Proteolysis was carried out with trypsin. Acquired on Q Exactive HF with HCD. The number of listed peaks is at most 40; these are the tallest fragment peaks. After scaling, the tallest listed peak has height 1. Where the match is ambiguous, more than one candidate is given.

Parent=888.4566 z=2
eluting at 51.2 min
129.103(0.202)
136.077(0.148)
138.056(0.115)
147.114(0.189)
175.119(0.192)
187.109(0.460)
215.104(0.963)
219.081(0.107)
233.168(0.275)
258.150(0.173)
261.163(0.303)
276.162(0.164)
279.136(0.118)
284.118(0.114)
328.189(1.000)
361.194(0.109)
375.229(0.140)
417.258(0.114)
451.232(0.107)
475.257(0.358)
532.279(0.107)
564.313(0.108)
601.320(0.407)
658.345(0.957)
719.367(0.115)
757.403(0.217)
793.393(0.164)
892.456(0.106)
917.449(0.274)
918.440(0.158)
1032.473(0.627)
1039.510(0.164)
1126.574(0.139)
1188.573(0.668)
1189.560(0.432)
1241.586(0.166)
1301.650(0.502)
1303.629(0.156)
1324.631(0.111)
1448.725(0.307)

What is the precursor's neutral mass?
Multiplying (m/z − 1.00728) by 2 gives a neutral mass of 1774.899 Da.

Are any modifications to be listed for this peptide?
Yes, modified as follows: formylation on K6 and carbamidomethylation on C8.

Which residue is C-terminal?
Residue: lysine (K).

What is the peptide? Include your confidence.
1. DVLFLK[+27.9949]DC[+57.0215]VGPEVEK 0.90

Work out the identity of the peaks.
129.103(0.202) [y1-H2O]
136.077(0.148) [n/a]
138.056(0.115) [n/a]
147.114(0.189) [y1]
175.119(0.192) [n/a]
187.109(0.460) [a2]
215.104(0.963) [b2]
219.081(0.107) [n/a]
233.168(0.275) [LF-CO internal]
258.150(0.173) [y2-H2O]
261.163(0.303) [LF internal]
276.162(0.164) [n/a]
279.136(0.118) [n/a]
284.118(0.114) [n/a]
328.189(1.000) [b3]
361.194(0.109) [n/a]
375.229(0.140) [y3]
417.258(0.114) [n/a]
451.232(0.107) [n/a]
475.257(0.358) [b4]
532.279(0.107) [FLK[+27.9949]D internal]
564.313(0.108) [n/a]
601.320(0.407) [y5]
658.345(0.957) [y6]
719.367(0.115) [n/a]
757.403(0.217) [n/a]
793.393(0.164) [n/a]
892.456(0.106) [n/a]
917.449(0.274) [y8]
918.440(0.158) [n/a]
1032.473(0.627) [y9]
1039.510(0.164) [n/a]
1126.574(0.139) [n/a]
1188.573(0.668) [y10]
1189.560(0.432) [n/a]
1241.586(0.166) [n/a]
1301.650(0.502) [y11]
1303.629(0.156) [n/a]
1324.631(0.111) [n/a]
1448.725(0.307) [y12]

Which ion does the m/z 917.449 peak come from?
For m/z 917.449, the assignment is y8: the last 8 residues (CVGPEVEK), charge 1+.

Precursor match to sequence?
Calculated m/z: 888.4478; error: +9.9 ppm.

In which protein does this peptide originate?
Phosphoglycerate kinase 1 (PGK1, P00558), residues 92 to 106.